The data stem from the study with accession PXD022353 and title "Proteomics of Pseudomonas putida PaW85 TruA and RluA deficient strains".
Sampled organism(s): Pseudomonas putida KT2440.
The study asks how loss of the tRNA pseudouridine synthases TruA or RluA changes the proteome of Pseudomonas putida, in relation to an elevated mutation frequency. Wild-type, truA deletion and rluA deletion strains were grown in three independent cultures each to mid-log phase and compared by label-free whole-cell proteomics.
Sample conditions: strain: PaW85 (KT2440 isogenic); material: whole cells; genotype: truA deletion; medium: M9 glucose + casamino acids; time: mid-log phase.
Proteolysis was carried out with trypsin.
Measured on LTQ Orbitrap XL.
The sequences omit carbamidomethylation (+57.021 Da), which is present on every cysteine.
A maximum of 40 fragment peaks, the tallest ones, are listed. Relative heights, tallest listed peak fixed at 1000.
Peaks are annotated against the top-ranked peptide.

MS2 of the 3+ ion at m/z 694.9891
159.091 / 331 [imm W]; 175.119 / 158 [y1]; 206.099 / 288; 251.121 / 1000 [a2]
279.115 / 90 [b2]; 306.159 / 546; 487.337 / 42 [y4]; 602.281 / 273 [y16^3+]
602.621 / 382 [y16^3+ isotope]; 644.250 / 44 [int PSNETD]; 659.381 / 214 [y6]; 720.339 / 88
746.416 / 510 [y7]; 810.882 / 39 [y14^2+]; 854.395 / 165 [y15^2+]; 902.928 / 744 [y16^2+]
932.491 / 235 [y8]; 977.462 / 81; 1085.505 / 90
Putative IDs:
1) MFPSNETDQTWSGDLAKR: 0.90
Modified residues: none | Backbone bonds with an ion: 8 of 17 | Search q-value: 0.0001 | Observed mass: 2081.945 Da | Stretches of unproven order: M1-F2, N5-T10, G13-D14, L15-K17